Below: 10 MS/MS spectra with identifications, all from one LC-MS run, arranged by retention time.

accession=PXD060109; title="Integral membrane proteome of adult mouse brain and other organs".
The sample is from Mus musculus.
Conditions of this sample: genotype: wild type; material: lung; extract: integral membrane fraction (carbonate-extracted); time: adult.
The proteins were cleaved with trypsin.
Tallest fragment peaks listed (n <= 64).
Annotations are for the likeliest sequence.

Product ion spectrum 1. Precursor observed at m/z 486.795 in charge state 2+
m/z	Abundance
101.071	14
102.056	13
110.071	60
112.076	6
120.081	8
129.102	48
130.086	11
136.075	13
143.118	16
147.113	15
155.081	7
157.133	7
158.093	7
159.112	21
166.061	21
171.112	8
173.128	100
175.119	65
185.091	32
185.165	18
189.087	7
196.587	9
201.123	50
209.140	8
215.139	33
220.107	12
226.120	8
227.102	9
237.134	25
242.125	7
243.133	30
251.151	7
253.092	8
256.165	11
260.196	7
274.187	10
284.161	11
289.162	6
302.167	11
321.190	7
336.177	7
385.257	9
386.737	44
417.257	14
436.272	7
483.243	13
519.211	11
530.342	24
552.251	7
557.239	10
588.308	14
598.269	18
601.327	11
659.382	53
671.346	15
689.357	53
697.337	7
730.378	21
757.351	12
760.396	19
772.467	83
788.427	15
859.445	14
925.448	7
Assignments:
y1	175.119
y2	289.162
y3	417.257
y4	530.342
y5	659.382
y6	772.467
y6 2+	386.737
y7 2+	436.272
b2	201.123
y1-NH3	158.093
y5-H2O 2+	321.190
a2	173.128
Imm-E	102.056
Best candidate: TVIELKNR
Confidence: 99%
Probable second peptide in the scan: VHLENM(ox)GSHDIVDGNHR (4+, m/z 487.23): b2 237.134, y4 483.243, y5 598.269, y6 697.337, y8 925.448

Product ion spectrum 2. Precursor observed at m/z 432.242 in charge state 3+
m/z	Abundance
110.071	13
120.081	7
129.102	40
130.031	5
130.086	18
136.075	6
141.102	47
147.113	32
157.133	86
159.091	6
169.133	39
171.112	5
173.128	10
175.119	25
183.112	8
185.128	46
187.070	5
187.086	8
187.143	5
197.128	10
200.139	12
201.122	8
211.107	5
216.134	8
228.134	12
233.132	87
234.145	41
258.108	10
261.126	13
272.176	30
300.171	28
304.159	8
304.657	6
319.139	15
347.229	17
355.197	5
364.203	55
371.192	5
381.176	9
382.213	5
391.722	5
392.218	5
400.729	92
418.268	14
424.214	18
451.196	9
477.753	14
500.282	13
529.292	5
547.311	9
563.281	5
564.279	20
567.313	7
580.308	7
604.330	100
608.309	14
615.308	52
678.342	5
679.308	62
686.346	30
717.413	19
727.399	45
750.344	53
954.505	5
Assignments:
y1	147.113
y9	954.505
y9 2+	477.753
b2	228.134
y1-H2O	129.102
y1-NH3	130.086
b2-NH3	211.107
b6-H2O	580.308
b7-NH3 2+	355.197
a2	200.139
Imm-H	110.071
Best candidate: LNIGAEKDHGIK
Confidence: 90%
Probable second peptide in the scan: LADLM(ox)ER (2+, m/z 432.22): y1 175.119, b2 185.128, y2 304.159, y3 451.196, y4 564.279, y5 679.308, y6 750.344

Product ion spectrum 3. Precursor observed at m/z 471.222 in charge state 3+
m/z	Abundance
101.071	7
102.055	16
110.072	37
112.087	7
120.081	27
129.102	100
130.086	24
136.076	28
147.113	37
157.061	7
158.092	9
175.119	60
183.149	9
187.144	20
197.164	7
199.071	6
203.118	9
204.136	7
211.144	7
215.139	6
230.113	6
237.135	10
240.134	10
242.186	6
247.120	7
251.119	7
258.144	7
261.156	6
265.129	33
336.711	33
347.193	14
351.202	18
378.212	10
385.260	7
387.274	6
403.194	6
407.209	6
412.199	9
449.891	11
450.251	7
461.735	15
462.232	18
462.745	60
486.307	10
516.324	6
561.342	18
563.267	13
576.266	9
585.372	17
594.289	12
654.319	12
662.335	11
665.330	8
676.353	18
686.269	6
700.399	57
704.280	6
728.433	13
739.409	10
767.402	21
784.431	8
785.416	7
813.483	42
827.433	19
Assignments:
y1	147.113
y2	204.136
y3	351.202
y5	561.342
b6	704.280
y1-H2O	129.102
y1-NH3	130.086
b6-H2O	686.269
precursor-CH4SO 3+	449.891
Imm-E	102.055
Imm-R-NH3	112.087
Imm-F	120.081
Best candidate: SDERESM(ox)PIFGK
Confidence: 90%

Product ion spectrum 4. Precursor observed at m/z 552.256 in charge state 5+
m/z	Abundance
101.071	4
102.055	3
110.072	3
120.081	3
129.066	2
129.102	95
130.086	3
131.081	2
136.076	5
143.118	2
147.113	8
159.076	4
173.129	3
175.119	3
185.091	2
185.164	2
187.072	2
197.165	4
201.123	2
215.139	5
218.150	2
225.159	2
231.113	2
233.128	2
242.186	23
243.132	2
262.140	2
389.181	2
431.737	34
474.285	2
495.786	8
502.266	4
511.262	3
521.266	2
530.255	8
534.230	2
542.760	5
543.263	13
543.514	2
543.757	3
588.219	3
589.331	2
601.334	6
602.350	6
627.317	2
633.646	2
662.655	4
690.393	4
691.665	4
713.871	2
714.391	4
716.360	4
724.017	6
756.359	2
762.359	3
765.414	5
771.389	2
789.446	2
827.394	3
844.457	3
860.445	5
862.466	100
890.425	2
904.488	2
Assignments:
y1	147.113
y5	589.331
y6	690.393
y7	789.446
y8	904.488
y9 2+	521.266
y12 2+	713.871
y13 2+	771.389
y16 3+	633.646
y17 3+	662.655
y18 3+	691.665
y19 3+	724.017
y20 3+	762.359
b2	159.076
b6	588.219
y1-H2O	129.102
y1-NH3	130.086
a2	131.081
Imm-Q	101.071
Imm-E	102.055
Imm-H	110.072
Best candidate: TGQGEDPSSDELDKEQHDVTNATRK
Confidence: 90%

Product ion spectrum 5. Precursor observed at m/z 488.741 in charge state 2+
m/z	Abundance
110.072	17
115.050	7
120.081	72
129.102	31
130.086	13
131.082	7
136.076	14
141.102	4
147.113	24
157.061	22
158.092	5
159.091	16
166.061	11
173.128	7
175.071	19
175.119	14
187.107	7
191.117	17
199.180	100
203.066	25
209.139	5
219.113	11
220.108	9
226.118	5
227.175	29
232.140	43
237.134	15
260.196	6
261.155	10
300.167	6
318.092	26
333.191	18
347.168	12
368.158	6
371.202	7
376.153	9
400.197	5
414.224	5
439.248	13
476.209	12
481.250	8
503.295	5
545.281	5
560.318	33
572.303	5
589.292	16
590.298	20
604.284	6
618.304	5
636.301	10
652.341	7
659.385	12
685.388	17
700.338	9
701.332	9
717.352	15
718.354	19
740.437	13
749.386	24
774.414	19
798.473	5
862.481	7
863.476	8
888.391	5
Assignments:
y1	147.113
y2	333.191
y4	503.295
y5	560.318
y6	659.385
y7	774.414
b2	203.066
b3	318.092
y1-H2O	129.102
y1-NH3	130.086
a2	175.071
Imm-W	159.091
Best candidate: SDDVGGLWK
Confidence: 99%

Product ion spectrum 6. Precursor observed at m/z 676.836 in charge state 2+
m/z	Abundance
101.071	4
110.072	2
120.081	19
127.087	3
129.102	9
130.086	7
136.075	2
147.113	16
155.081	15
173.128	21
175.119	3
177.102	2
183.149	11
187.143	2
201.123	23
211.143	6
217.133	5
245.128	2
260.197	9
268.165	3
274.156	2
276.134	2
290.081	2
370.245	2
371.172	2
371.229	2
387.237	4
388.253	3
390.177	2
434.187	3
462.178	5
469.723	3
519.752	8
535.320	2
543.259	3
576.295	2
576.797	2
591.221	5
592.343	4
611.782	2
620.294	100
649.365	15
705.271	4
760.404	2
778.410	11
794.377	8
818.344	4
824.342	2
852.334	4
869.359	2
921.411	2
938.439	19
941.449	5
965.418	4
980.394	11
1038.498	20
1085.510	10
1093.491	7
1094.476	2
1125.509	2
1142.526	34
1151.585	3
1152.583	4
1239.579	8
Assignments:
y1	147.113
y2	260.197
y3	388.253
y4	535.320
y5	592.343
y6	649.365
y7	778.410
y8	938.439
y8 2+	469.723
y9	1085.510
y9 2+	543.259
y10	1142.526
y11	1239.579
y11 2+	620.294
b2	211.143
b3	268.165
b8	818.344
b9	965.418
y1-H2O	129.102
y1-NH3	130.086
y3-H2O	370.245
y3-NH3	371.229
y7-H2O	760.404
y8-NH3	921.411
y10-NH3	1125.509
y11-NH3 2+	611.782
a2	183.149
PG-CO internal	127.087
PG internal	155.081
FQ internal	276.134
C(cam)E internal	290.081
GGFQ internal	390.177
PGFC(cam) internal	462.178
PGFC(cam)E internal	591.221
Imm-Q	101.071
Imm-F	120.081
Best candidate: IPGFC(cam)EGGFQIK
Confidence: 99%
Probable second peptide in the scan: TVLPFSQEFQR (2+, m/z 676.35): y1 175.119, b2 201.123, y6 794.377, y7 941.449, y8 1038.498, y9 1151.585

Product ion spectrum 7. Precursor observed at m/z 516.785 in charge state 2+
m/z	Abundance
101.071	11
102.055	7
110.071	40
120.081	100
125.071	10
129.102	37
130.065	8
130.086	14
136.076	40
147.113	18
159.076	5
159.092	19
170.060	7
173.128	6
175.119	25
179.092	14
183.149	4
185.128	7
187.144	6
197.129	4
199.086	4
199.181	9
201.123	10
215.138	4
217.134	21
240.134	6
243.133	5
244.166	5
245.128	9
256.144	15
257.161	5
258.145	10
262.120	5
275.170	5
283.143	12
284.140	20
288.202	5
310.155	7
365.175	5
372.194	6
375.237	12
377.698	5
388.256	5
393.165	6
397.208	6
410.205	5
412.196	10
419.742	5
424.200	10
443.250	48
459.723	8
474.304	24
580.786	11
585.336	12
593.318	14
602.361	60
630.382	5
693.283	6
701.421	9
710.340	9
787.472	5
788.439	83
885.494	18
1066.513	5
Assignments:
y1	175.119
y2	288.202
y3	375.237
y4	474.304
y5	602.361
y6	788.439
y7	885.494
y7 2+	443.250
b2	245.128
y5-NH3	585.336
a2	217.134
SL-CO internal	173.128
SL internal	201.123
PW-CO internal	256.144
PW internal	284.140
PWQ internal	412.196
Imm-Q	101.071
Imm-F	120.081
Imm-W	159.092
Best candidate: FPWQVSLR
Confidence: 99%

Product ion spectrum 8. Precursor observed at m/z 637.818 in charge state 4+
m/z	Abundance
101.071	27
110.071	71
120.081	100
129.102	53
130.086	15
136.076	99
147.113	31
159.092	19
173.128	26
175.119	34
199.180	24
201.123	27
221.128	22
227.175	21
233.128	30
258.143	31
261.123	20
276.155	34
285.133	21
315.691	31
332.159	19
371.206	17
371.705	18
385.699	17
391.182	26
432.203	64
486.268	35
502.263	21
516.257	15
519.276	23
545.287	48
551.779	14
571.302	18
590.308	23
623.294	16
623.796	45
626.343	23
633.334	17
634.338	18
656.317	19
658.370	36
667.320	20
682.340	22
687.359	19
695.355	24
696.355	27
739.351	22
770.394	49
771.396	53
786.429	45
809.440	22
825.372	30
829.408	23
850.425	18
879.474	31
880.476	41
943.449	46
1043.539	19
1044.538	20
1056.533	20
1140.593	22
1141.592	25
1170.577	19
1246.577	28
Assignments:
y1	147.113
y2	276.155
y3	391.182
y4	519.276
y5	682.340
y6	829.408
y7	943.449
y8	1056.533
y9	1170.577
y10 2+	667.320
y12 2+	739.351
y14 2+	825.372
b3	432.203
b4	545.287
b5	658.370
b6	786.429
y1-H2O	129.102
y1-NH3	130.086
y2-H2O	258.143
LI-CO internal	199.180
LI internal	227.175
FH internal	285.133
Imm-Q	101.071
Imm-H	110.071
Imm-F	120.081
Imm-Y	136.076
Best candidate: FFHLIQLGDGSYNLNFYKDEK
Confidence: 99%
Probable second peptide in the scan: TRLDFHPYAIFLMER (3+, m/z 637.00): y1 175.119, b4 486.268, b5 633.334, y5 695.355, b6 770.394, y7 879.474

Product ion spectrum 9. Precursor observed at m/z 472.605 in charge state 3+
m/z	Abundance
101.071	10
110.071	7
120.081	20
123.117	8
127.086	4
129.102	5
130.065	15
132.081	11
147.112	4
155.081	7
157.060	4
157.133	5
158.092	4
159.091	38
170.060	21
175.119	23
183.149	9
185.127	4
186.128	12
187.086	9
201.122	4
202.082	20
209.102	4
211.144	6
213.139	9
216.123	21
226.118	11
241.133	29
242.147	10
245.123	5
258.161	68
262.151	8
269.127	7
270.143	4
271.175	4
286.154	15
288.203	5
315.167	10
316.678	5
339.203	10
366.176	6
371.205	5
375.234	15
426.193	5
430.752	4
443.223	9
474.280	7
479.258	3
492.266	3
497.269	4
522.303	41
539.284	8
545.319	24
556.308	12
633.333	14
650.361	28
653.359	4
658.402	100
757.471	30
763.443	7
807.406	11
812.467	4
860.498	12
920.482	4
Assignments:
y1	175.119
y2	262.151
y3	375.234
y4	522.303
y5	650.361
y6	763.443
y7	860.498
y7 2+	430.752
b2	202.082
b3	315.167
b4	443.223
b5	556.308
b6	653.359
y1-NH3	158.092
y2-NH3	245.123
y5-NH3	633.333
y5-H2O 2+	316.678
b4-NH3	426.193
b5-NH3	539.284
QLP internal	339.203
Imm-Q	101.071
Imm-F	120.081
Best candidate: SNLQLPLQFLSR
Confidence: 99%

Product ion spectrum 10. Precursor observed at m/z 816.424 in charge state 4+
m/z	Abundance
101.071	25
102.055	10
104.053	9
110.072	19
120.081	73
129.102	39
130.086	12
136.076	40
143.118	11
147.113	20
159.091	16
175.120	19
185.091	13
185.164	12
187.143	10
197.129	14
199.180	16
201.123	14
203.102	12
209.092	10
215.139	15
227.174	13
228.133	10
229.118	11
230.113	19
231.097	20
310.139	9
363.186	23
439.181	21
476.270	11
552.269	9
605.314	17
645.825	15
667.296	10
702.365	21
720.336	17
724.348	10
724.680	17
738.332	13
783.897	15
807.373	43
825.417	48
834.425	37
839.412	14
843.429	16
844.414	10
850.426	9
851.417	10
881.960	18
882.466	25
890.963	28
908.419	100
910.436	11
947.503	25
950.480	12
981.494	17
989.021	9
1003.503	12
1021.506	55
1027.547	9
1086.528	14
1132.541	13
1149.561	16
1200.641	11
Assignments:
y1	147.113
y3	363.186
y4	476.270
y5	605.314
y6	720.336
y7	807.373
y8	908.419
y9	1021.506
y10	1149.561
b15 2+	843.429
y1-H2O	129.102
y1-NH3	130.086
y9-H2O	1003.503
y10-NH3	1132.541
b2-NH3	209.092
b3-NH3	310.139
b4-NH3	439.181
b5-NH3	552.269
b6-NH3	667.296
b7-NH3	738.332
b8-H2O	850.426
b8-NH3	851.417
b9-NH3	950.480
b12-H2O 2+	645.825
b13-H2O 2+	702.365
b14-H2O 2+	783.897
b15-H2O 2+	834.425
b16-H2O 2+	890.963
b17-H2O 2+	947.503
a1	101.071
TT-H2O internal	185.091
TI-CO internal	187.143
TI-H2O internal	197.129
IL-CO internal	199.180
LS internal	201.123
TT internal	203.102
TI internal	215.139
IL internal	227.174
LD internal	229.118
TQ internal	230.113
TE internal	231.097
Imm-E	102.055
Imm-H	110.072
Imm-F	120.081
Imm-Y	136.076
Best candidate: QPTELDALVFGHLYTILTTQLTSDELSEK
Confidence: 90%